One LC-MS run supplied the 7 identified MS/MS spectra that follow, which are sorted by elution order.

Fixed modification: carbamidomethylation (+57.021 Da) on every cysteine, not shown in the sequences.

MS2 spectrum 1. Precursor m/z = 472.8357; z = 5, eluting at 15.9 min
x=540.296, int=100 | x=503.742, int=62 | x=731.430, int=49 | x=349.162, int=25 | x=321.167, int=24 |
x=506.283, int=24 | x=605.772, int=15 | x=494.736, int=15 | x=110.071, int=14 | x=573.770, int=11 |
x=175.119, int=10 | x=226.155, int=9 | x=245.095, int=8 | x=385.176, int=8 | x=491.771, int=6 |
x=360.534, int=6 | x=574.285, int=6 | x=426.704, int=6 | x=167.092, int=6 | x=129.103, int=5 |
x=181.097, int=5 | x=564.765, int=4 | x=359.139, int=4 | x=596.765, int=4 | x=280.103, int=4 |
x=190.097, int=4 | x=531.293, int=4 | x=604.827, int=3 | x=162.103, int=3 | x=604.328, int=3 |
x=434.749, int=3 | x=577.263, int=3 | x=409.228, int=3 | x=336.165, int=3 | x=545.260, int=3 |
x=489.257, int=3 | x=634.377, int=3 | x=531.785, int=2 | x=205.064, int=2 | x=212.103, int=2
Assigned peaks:
175.12: y1
409.23: y3
506.28: y4
634.38: y5
731.43: y6
434.75: y7²⁺
491.77: y9²⁺
540.30: y10²⁺
360.53: y10³⁺
604.33: y12²⁺
245.10: b2
359.14: b4
426.70: b10²⁺
503.74: b12²⁺
577.26: b13²⁺
605.77: b14²⁺
489.26: y4-NH3
531.79: y10-NH3²⁺
181.10: b2-CH4SO
494.74: b12-H2O²⁺
596.77: b14-H2O²⁺
205.06: internal-GM(ox)
212.10: internal-PGG
226.16: internal-PK
349.16: internal-PGGH
110.07: imm(H)
604.83: y12²⁺+i
Leading candidate: M(ox)PGGPKPGGGPGM(ox)GAPGGHPKPPHR [0.98]

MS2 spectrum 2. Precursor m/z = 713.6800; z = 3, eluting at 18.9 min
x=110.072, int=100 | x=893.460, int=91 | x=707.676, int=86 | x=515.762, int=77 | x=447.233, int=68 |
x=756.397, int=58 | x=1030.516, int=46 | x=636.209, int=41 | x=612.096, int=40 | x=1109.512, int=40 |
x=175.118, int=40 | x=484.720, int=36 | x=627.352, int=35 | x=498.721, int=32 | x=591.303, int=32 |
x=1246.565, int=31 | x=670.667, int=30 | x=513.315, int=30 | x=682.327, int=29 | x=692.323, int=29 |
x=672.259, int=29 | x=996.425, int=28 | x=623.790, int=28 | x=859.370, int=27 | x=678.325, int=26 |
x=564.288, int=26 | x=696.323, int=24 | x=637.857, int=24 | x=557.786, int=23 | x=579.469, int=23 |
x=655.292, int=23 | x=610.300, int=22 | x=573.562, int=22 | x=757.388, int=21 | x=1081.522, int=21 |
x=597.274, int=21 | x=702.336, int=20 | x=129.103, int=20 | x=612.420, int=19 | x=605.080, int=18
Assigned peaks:
175.12: y1
513.32: y5
627.35: y6
756.40: y7
893.46: y8
447.23: y8²⁺
1030.52: y9
515.76: y9²⁺
670.67: y17³⁺
859.37: b7
996.43: b8
498.72: b8²⁺
1109.51: b9
1246.57: b10
623.79: b10²⁺
692.32: b11²⁺
1081.52: a9
707.68: precursor-H2O³⁺
110.07: imm(H)
Leading candidate: ERDVAQCHLHHENPALGR [0.90]

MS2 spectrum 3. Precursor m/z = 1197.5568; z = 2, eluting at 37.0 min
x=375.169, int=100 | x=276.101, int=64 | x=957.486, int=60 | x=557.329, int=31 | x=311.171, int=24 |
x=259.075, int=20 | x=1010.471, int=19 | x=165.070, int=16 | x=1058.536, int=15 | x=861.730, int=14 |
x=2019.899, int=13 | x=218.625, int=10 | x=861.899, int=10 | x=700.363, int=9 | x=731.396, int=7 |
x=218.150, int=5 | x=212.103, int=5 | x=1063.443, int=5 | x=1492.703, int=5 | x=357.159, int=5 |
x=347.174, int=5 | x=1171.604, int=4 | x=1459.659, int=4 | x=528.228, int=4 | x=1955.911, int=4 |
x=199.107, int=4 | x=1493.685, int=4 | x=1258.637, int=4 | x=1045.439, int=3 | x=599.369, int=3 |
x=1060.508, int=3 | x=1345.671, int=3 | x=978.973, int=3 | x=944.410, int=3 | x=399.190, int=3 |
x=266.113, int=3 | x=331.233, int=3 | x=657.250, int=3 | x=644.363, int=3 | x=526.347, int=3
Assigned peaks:
218.15: y2
331.23: y3
557.33: y5
644.36: y6
731.40: y7
957.49: y9
1058.54: y10
1171.60: y11
1258.64: y12
1345.67: y13
1492.70: y14
1010.47: y19²⁺
276.10: b2
375.17: b3
212.10: b2-CH4SO
259.08: b2-NH3
311.17: b3-CH4SO
357.16: b3-H2O
347.17: a3
199.11: internal-PT
399.19: internal-PTAE
528.23: internal-PTAEE
Leading candidate: M(ox)QVPTAEEM(ox)SSLTPESSPELAK [0.99]

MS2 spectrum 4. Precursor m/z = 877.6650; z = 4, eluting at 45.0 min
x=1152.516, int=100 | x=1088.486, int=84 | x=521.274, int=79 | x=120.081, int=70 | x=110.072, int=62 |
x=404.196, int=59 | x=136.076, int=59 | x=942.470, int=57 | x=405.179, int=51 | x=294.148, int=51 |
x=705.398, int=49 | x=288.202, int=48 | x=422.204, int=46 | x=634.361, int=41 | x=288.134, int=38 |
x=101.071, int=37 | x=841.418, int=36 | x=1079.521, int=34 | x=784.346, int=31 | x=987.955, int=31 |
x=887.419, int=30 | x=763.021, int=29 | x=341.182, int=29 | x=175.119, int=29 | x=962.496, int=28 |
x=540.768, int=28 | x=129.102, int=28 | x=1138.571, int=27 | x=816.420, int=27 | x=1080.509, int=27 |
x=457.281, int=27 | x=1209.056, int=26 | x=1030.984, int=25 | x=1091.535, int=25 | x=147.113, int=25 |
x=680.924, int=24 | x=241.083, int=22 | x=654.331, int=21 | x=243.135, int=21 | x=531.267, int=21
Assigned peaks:
147.11: y1
294.15: y2
422.20: y3
521.27: y4
634.36: y5
705.40: y6
962.50: y8
1091.54: y9
1030.98: b20²⁺
1088.49: b21²⁺
1152.52: b22²⁺
1209.06: b23²⁺
129.10: y1-H2O
404.20: y3-H2O
405.18: y3-NH3
816.42: y7-NH3
1079.52: y20-NH3²⁺
288.13: b3-H2O
243.14: internal-LE
101.07: imm(Q)
110.07: imm(H)
120.08: imm(F)
Leading candidate: ASFFAASDENHRPLSAASNSDQLEEQALVQM(ox)K [0.90]

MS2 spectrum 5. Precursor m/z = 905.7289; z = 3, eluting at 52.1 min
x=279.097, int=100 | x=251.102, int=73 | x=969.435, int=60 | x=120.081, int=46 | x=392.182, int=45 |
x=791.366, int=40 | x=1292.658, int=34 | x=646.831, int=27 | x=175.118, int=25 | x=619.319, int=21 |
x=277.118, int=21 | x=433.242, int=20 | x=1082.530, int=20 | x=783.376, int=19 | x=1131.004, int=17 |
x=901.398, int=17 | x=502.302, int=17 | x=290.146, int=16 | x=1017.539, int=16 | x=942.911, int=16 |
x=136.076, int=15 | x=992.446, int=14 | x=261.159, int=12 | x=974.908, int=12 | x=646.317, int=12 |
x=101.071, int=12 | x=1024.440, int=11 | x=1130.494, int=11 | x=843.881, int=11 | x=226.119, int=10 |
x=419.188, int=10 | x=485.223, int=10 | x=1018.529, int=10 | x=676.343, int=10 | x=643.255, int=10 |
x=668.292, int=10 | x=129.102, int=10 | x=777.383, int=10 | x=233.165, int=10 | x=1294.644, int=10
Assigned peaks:
175.12: y1
290.15: y2
419.19: y3
646.32: y5
783.38: y6
969.44: y8
485.22: y8²⁺
1082.53: y9
1292.66: y11
646.83: y11²⁺
843.88: y14²⁺
901.40: y15²⁺
974.91: y16²⁺
1024.44: y17²⁺
279.10: b2
392.18: b3
668.29: b5
942.91: y16-CH4SO²⁺
992.45: y17-CH4SO²⁺
251.10: a2
233.17: internal-IF-CO
261.16: internal-IF
277.12: internal-FE
101.07: imm(Q)
120.08: imm(F)
136.08: imm(Y)
Leading candidate: DYIFEVM(ox)DCSM(ox)PLIGEHQVEDR [0.99]

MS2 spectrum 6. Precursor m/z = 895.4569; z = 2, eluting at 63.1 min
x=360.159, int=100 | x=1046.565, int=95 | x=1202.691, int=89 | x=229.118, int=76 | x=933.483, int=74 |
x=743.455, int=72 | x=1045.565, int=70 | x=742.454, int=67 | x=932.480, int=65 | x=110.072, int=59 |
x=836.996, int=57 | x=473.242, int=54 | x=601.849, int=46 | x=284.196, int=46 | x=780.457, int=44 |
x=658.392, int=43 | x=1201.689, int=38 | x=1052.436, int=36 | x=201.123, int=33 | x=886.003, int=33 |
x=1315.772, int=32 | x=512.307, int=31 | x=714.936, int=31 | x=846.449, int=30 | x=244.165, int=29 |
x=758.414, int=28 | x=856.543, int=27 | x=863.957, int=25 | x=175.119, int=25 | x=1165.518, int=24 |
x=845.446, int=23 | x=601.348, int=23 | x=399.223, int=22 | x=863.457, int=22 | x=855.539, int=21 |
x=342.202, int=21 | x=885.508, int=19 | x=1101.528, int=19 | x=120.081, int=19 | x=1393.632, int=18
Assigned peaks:
244.17: y2
1052.44: y8
1165.52: y9
1393.63: y11
284.20: b3
512.31: b5
1101.53: y9-CH4SO
863.46: precursor-CH4SO²⁺
863.96: precursor-CH4SO²⁺+i
Leading candidate: LGILDLLDEECKM(ox)PK [0.90]

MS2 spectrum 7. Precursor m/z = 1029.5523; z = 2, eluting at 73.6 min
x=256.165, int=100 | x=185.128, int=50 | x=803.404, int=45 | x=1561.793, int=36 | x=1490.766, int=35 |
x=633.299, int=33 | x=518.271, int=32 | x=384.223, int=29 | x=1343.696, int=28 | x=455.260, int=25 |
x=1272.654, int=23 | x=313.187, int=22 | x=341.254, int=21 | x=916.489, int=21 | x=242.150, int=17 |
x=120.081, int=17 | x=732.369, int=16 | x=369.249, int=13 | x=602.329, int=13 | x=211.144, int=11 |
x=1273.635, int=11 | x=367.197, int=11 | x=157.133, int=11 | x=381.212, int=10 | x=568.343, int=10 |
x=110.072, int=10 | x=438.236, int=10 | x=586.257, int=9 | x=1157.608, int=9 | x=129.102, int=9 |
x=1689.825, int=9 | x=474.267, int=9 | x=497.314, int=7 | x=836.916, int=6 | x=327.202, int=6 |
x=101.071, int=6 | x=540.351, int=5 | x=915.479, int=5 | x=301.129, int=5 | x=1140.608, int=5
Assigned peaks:
381.21: y3
518.27: y4
633.30: y5
732.37: y6
803.40: y7
916.49: y8
1272.65: y11
1343.70: y12
1490.77: y13
1561.79: y14
185.13: b2
256.17: b3
369.25: b4
497.31: b5
568.34: b6
129.10: y1-H2O
1140.61: y10-NH3
836.92: y15-NH3²⁺
157.13: a2
341.25: a4
540.35: a6
242.15: internal-LQ
301.13: internal-HY
313.19: internal-ALQ
384.22: internal-AALQ
101.07: imm(Q)
110.07: imm(H)
120.08: imm(F)
Leading candidate: IAALQAFADQLIAVDHYAK [0.99]

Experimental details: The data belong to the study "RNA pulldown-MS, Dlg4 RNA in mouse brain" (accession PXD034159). Species of origin: Mus musculus. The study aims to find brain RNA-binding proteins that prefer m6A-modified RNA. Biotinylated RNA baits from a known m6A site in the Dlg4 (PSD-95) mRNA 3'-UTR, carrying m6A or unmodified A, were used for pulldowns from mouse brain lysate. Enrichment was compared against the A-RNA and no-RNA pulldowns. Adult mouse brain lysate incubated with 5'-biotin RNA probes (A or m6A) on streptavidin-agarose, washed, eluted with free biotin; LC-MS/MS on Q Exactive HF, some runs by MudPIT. Conditions of this sample: material: brain lysate; extract: RNA pulldown eluate (biotin elution). The protein sample was treated with trypsin for digestion. The mass spectrometer used for acquisition was Q Exactive HF.